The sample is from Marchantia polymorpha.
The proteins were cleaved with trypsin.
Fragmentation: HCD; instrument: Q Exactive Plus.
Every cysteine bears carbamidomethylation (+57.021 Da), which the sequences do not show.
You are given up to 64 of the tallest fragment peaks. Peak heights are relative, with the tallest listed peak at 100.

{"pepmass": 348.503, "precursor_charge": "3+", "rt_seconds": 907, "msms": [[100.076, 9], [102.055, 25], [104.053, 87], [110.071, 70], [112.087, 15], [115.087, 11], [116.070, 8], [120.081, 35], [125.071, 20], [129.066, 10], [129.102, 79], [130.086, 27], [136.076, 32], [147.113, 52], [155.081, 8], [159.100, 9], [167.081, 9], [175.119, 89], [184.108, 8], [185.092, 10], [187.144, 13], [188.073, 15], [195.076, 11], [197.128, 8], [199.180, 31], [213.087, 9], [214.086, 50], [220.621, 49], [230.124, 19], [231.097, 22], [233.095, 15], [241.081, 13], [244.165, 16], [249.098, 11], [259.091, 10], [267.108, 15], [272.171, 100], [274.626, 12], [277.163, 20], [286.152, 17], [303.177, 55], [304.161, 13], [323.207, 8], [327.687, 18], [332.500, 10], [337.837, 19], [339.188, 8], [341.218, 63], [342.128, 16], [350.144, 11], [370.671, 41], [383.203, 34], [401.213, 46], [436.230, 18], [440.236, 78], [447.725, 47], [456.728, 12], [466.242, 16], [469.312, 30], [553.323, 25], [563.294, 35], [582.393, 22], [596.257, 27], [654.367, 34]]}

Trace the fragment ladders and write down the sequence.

The precursor m/z of 348.503 at charge 3+ translates to a neutral mass of 1042.487 Da.

The y series is read from the C-terminus and starts from water plus a proton (19.018):
y1 175.119: +156.101 = R
y2 303.177: +128.058 = Q
y3 440.236: +137.059 = H
y4 553.323: +113.087 = L/I
y5 654.367: +101.044 = T
Subtract the last y ion from the whole peptide (MH+): 389.13 = an unassigned stretch

Putting the steps together: [389.13 Da]TLHQR. This is not a full sequence. I and L are not distinguished.

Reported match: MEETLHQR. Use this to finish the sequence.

Gap 389.13 -> MEE (389.126)
Whole peptide: calculated 1042.487 Da, measured 1042.487.

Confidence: very strong, 99%
Assigned peaks:
  102.055 Imm-E
  104.053 Imm-M
  110.071 Imm-H
  112.087 Imm-R-NH3
  175.119 y1
  220.621 y3^2
  233.095 a2
  277.163 y4^2
  286.152 y2-NH3
  303.177 y2
  327.687 y5^2
  383.203 y6-H2O^2
  440.236 y3
  447.725 y7-H2O^2
  456.728 y7^2
  553.323 y4
  654.367 y5